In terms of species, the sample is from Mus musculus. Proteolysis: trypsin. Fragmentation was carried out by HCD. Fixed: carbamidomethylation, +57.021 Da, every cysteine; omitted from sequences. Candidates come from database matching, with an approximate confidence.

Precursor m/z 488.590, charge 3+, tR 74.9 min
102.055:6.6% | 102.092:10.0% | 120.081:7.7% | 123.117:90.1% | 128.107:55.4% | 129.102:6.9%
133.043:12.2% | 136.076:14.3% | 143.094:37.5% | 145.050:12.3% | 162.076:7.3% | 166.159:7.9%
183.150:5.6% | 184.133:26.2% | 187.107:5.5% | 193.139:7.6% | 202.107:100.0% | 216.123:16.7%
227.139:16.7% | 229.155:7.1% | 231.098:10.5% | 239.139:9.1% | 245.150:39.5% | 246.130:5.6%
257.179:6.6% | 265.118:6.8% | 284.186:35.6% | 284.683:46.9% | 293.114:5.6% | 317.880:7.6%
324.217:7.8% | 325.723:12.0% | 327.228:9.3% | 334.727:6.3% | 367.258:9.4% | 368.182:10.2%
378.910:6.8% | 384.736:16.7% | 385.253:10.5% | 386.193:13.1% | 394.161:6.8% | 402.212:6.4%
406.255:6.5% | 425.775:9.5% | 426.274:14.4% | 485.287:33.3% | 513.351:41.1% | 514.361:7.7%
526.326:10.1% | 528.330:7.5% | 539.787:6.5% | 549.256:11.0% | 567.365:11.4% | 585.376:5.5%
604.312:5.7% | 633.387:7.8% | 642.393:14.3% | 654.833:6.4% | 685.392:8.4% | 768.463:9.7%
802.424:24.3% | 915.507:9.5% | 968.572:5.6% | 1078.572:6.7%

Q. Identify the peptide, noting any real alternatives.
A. (ac)-ITEYLCEPLRK - highly likely

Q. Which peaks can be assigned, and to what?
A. 102.055 E immonium, 128.107 a1, 129.102 y1-H2O, 133.043 C(cam) immonium, 136.076 Y immonium, 229.155 a2, 239.139 b2-H2O, 257.179 y4(2+), 368.182 b3-H2O, 386.193 b3, 394.161 int. TEY, 513.351 y4, 539.787 y8(2+), 549.256 b4, 604.312 y9(2+), 642.393 y5, 654.833 y10(2+), 802.424 y6, 915.507 y7, 1078.572 y8

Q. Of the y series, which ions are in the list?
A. y4, y5, y6, y7, y8, y9 and y10.

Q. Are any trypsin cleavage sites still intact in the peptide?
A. 1, on the C-terminal side of R10.

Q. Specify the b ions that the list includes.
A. b3 and b4.